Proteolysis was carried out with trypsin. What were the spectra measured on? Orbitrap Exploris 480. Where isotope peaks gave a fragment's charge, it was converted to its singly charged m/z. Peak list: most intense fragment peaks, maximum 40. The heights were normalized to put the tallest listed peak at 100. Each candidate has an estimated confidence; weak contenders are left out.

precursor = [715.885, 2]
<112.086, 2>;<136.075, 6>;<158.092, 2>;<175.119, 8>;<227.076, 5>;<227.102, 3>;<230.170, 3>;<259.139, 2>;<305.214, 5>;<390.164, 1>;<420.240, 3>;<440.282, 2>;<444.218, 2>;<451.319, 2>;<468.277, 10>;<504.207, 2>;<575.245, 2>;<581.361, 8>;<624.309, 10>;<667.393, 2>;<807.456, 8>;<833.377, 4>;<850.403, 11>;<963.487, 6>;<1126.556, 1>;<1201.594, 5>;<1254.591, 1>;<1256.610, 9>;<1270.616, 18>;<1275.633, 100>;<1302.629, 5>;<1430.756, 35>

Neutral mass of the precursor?
Mass (neutral) 1429.755 Da, computed as (m/z − 1.00728) × 2.

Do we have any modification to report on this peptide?
Yes. On the peptide: a TMTpro tag on the N-terminus.

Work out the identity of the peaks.
175.119 = y1 +R, 624.309 = y5, 850.403 = y7 +PE, 963.487 = y8 +L, 468.277 = b1 +(tmtpro)-Y, 581.361 = b2 +L, 807.456 = b4 +PE, 158.092 = y1-17, 259.139 = y2-17, 444.218 = y4-17, 833.377 = y7-17, 440.282 = a1, 1430.756 = precursor, 390.164 = internal PEY, 504.207 = internal PEYN, 575.245 = internal PEYNA, 112.086 = imm. R-17, 136.075 = imm. Y, 305.214 = cleaved tag

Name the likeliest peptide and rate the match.
(tmtpro)-YLPEYNATR
P(correct): 99%

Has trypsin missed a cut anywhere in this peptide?
Zero missed sites.

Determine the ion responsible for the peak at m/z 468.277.
At m/z 468.277 the ion is b1, which denotes the first residue (Y), charge 1+.